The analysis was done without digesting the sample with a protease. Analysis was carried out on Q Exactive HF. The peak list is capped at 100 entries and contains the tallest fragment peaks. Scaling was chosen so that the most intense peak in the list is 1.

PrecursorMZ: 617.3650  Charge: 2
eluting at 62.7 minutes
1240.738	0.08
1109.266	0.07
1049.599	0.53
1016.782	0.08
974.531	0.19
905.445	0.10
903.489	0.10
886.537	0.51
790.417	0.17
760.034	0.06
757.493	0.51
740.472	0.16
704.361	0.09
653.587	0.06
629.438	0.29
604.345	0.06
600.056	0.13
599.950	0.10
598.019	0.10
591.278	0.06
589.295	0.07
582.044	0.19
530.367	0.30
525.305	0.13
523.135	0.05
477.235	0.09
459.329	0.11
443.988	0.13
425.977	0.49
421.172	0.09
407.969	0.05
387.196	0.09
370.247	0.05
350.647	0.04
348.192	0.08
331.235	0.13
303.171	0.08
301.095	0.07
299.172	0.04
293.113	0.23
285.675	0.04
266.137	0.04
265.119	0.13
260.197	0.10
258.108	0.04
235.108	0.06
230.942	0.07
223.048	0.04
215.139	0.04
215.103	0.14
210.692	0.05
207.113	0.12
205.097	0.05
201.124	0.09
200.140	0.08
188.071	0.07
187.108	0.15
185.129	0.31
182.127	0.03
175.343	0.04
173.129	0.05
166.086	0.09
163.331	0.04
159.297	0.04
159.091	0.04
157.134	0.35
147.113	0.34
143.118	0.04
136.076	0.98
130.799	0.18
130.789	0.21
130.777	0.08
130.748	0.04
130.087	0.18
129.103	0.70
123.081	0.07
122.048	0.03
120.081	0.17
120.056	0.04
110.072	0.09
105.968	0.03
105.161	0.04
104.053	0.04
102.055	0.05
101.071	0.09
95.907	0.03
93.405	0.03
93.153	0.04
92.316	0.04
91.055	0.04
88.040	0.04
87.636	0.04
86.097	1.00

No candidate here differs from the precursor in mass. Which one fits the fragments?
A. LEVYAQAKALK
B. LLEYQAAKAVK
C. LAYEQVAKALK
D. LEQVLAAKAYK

Candidate C. Matching b and y ions: 8 for A, 1 for B, 16 for C and 1 for D.

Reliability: 99%
Matched peaks: 86.097: imm(L/I) | 136.076: imm(Y) | 129.103: y1-H2O | 1049.599: y9 | 886.537: y8 | 757.493: y7 | 157.134: a2 | 147.113: y1 | 185.129: b2 | 530.367: y5 | 629.438: y6 | 293.113: int YE | 974.531: b9 | 130.087: y1-NH3 | 740.472: y7-NH3 | 525.305: y9++ | 331.235: y3 | 265.119: int YE-CO | 207.113: int AY-CO | 459.329: y4 | 260.197: y2 | 903.489: b8 | 704.361: b6 | 421.172: int YEQ | 477.235: b4 | 101.071: imm(Q) | 348.192: b3 | 200.140: int AK | 235.108: int AY | 102.055: imm(E) | 370.247: int VAKA | 299.172: int QVA | 258.108: int EQ